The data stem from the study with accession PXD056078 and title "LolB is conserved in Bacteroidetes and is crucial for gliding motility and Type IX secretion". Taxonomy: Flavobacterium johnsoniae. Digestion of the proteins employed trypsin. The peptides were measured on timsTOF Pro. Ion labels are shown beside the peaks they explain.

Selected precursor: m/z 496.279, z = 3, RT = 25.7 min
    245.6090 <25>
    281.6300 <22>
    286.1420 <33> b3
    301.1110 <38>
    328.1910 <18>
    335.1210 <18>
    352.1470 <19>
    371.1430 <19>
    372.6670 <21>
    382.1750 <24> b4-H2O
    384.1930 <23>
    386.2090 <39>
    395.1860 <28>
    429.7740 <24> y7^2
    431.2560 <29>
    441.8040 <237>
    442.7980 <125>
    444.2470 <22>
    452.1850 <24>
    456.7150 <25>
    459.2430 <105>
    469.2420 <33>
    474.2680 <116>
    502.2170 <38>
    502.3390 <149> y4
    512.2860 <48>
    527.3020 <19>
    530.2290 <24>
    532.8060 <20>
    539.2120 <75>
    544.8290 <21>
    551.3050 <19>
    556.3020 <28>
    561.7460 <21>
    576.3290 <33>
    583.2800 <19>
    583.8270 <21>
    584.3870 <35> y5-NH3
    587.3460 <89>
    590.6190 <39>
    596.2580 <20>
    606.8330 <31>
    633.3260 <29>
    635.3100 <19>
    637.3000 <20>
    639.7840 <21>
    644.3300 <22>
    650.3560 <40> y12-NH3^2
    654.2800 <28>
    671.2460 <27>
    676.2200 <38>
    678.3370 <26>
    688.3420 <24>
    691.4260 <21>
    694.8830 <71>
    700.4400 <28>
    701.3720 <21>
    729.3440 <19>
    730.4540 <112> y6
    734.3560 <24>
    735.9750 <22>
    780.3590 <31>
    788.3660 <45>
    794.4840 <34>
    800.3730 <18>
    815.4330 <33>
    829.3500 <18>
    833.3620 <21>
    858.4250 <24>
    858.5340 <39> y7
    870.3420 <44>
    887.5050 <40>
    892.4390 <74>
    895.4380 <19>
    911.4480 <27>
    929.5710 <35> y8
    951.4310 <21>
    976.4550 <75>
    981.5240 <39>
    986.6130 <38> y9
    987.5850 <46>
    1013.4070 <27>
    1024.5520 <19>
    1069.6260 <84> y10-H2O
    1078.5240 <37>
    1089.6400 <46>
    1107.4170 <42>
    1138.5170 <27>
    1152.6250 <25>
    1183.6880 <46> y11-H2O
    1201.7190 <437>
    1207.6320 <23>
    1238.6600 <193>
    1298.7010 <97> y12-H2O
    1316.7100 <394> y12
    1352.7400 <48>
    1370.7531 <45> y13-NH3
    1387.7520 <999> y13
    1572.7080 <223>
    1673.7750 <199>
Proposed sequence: VADNTGAKEVLTIR
Probability correct: 99%
Modifications: none
Molecular formula: C63H111N19O22
Monoisotopic mass: 1485.8151 Da
Backbone bonds with an ion: 8 of 13
Source protein: Large ribosomal subunit protein uL14 (rplN, A5FMZ0)
Residues: 10-23
Precursor neutral mass: 1485.815 Da